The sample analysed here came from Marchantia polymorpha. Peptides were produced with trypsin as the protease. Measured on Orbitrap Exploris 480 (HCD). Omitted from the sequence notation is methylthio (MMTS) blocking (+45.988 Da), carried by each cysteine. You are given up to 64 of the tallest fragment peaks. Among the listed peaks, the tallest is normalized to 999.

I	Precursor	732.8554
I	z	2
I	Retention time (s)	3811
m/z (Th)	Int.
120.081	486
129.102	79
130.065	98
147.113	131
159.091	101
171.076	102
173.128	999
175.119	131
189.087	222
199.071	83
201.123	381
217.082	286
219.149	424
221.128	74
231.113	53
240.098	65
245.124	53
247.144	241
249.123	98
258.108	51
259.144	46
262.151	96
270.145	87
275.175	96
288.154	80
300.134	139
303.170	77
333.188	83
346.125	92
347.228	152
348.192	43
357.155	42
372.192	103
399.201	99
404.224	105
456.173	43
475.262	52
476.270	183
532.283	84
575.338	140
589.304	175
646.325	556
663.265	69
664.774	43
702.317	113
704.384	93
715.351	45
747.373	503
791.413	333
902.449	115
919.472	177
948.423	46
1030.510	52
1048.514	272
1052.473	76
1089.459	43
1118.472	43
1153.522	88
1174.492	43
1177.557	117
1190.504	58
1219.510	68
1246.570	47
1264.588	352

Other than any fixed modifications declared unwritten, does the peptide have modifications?
Modifications to report: none.

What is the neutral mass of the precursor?
Neutral mass = 2 × (m/z − 1.00728) = 1463.696 Da.

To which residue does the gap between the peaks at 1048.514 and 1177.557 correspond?
The interval measures 129.043 and matches glutamate (E), residue mass 129.043.

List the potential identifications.
SLSEEQSEVESLK, firm

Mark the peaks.
173.128,a2
201.123,b2
1264.588,y11
791.413,y7
1048.514,y9
476.270,y4
919.472,y8
347.228,y3
575.338,y5
147.113,y1
1177.557,y10
902.449,y8-NH3
704.384,y6
346.125,int SEE
270.145,b3-H2O
288.154,b3
129.102,y1-H2O
1030.510,y9-H2O
1246.570,y11-H2O

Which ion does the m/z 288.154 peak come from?
m/z 288.154 is assigned as b3, that is, the first 3 residues (SLS), charge 1+.

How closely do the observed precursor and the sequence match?
Calculation gives m/z 732.8568, hence an error of -2.0 ppm.

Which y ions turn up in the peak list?
y1, y3, y4, y5, y6, y7, y8, y9, y10 and y11.